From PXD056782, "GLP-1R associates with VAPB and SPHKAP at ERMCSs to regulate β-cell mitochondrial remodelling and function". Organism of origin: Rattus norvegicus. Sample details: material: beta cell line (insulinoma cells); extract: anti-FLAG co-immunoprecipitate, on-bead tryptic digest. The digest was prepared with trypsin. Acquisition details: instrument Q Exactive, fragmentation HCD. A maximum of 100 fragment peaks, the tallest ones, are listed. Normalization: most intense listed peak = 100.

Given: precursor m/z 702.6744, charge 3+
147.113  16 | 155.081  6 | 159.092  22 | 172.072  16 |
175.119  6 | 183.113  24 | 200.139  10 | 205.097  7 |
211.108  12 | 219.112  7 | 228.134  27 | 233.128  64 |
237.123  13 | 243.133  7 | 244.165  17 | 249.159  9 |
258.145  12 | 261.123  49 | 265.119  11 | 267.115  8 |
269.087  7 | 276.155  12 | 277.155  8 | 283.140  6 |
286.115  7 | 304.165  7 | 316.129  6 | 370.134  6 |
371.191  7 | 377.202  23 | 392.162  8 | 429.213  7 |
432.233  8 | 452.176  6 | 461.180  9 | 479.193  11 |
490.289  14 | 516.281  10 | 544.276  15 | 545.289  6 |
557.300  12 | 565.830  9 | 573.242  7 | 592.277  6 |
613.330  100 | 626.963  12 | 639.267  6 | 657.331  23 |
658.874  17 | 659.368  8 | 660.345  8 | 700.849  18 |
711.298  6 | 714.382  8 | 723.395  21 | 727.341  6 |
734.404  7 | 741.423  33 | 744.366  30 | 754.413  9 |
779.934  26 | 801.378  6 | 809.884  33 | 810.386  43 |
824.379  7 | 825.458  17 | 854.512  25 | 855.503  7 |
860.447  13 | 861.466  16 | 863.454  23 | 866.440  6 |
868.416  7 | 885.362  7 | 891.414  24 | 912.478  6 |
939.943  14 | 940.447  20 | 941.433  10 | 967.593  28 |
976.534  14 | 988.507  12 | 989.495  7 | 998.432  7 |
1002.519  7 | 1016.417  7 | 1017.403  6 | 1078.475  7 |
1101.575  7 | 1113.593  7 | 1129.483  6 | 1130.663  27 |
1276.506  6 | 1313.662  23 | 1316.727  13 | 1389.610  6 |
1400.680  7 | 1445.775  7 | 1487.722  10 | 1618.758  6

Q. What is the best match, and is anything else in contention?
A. INPYMSSPCHIEMILTEK
Assignment confidence: very high

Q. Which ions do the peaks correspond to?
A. {"810.386": "y14^2 isotope", "809.884": "y14^2", "744.366": "y13^2", "228.134": "b2", "891.414": "y15^2", "377.202": "y3", "863.454": "y7", "1313.662": "y11", "657.331": "y11^2", "940.447": "y16^2 isotope", "700.849": "y12^2", "147.113": "y1", "976.534": "y8", "490.289": "y4", "939.943": "y16^2", "258.145": "y2-H2O", "211.108": "b2-NH3", "557.300": "y9^2", "276.155": "y2", "626.963": "y16^3", "479.193": "internal-PYMS", "200.139": "a2", "1487.722": "y13", "432.233": "y7^2", "392.162": "internal-PYM", "734.404": "y6", "1113.593": "y9", "1400.680": "y12", "1618.758": "y14", "711.298": "internal-PCHIEM", "801.378": "y14-NH3^2"}